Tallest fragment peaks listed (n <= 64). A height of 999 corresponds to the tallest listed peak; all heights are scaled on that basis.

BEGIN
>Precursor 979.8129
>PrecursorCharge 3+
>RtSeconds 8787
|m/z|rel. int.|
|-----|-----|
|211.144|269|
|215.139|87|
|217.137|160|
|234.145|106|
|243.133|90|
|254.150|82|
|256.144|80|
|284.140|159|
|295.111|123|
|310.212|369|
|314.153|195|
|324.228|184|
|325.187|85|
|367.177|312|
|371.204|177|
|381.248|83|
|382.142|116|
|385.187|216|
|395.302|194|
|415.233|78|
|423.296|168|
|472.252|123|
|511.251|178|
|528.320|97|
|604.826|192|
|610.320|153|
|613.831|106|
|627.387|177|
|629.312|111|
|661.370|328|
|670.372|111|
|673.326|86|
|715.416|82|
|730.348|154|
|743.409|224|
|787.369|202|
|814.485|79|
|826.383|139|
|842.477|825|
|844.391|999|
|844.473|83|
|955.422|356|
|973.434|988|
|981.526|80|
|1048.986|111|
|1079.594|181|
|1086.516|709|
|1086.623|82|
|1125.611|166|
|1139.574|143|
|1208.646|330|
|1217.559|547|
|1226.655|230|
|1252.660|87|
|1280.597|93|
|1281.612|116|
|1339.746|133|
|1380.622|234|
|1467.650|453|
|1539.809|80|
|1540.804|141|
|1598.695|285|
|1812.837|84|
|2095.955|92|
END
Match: VPLIGFSGAPWTLMSYMIEGGGSNTHSK, good, 95%
PTMs: none
Formula: C132H201N33O39S2
Calculated monoisotopic mass: 2936.4201 Da
Bond coverage: 19 of 27
From protein: Uroporphyrinogen decarboxylase (urod, A0A8C4GTP4)
Protein positions: 152-179
Observed mass: 2936.417 Da
Order taken from the database: V1-L3, G5-F6, S7-A9, P10-W11, S23-N24, S27-K28
Fragment matches: 211.144: int(PL) | 215.139: int(TL) | 234.145: y2 | 243.133: int(IE) | 256.144: int(PW-CO) | 284.140: int(PW) | 295.111: int(YM) | 310.212: b3 | 324.228: int(PLI) | 371.204: y3 | 381.248: int(PLIG) | 382.142: int(MSY) | 385.187: y8-H2O++ | 395.302: a4 | 423.296: b4 | 472.252: y4 | 528.320: int(PLIGF) | 627.387: b6 | 629.312: int(PWTLM) | 673.326: y6 | 730.348: y7 | 787.369: y8 | 814.485: a9 | 826.383: y9-H2O | 842.477: b9 | 844.391: y9 | 955.422: y10-H2O | 973.434: y10 | 1086.516: y11 | 1125.611: b11 | 1208.646: b12-H2O | 1217.559: y12 | 1226.655: b12 | 1339.746: b13 | 1380.622: y13 | 1467.650: y14 | 1539.809: b15-H2O | 1540.804: b15-H2O isotope | 1598.695: y15 | 1812.837: y17 | 2095.955: y19

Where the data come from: The analysed material came from Dicentrarchus labrax. Conditions of this sample: material: liver; time: 85 days of feeding. Protein digestion was performed with trypsin. Acquisition was done on Q Exactive.